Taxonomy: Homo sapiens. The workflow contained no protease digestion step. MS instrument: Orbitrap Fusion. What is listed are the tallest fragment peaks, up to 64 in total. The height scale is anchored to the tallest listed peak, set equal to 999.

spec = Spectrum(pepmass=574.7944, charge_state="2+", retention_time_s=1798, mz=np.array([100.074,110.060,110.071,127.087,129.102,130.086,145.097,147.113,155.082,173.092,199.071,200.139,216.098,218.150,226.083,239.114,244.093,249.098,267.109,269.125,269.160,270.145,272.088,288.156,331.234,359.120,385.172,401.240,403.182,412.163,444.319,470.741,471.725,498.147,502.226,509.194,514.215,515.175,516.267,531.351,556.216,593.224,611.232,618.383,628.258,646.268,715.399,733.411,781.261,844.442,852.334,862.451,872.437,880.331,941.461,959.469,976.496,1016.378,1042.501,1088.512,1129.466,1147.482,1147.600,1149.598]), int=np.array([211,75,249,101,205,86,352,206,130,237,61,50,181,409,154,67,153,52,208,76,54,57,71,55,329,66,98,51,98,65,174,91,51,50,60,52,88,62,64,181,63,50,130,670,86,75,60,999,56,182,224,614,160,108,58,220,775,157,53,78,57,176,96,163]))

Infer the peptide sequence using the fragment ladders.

Precursor m/z 574.7944 at 2+ works out to 1147.574 Da neutral mass.

y series | from C-terminus | start H2O + H+ (19.018):
y1 147.113: +128.095 = K
y2 218.150: +71.037 = A
y3 331.234: +113.084 = L/I
y4 444.319: +113.085 = L/I
y5 531.351: +87.032 = S
y6 618.383: +87.032 = S
y7 733.411: +115.028 = D
y8 862.451: +129.040 = E
y9 976.496: +114.045 = N
Spacing between the final y ion and MH+: 172.09 = a gap consistent with A + T

Together the steps give [172.09]NEDSSLLAK, with each open stretch written as its mass. Read L as L or I.

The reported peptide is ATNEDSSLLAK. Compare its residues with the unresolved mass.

- AT: calculated 172.085, observed 172.09
Its calculated mass is 1147.572 Da, and the precursor gives 1147.574.

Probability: 0.99
Annotation: 129.102 (y1-H2O); 130.086 (y1-NH3); 145.097 (a2); 147.113 (y1); 155.082 (b2-H2O); 173.092 (b2); 200.139 (y2-H2O); 216.098 (int TN); 218.150 (y2); 226.083 (int NE-H2O); 244.093 (int NE); 269.125 (b3-H2O); 270.145 (int SSL-H2O); 288.156 (int SSL); 331.234 (y3); 359.120 (int NED); 401.240 (int SSLL); 403.182 (int DSSL); 444.319 (y4); 531.351 (y5); 618.383 (y6); 715.399 (y7-H2O); 733.411 (y7); 844.442 (y8-H2O); 862.451 (y8); 959.469 (y9-NH3); 976.496 (y9)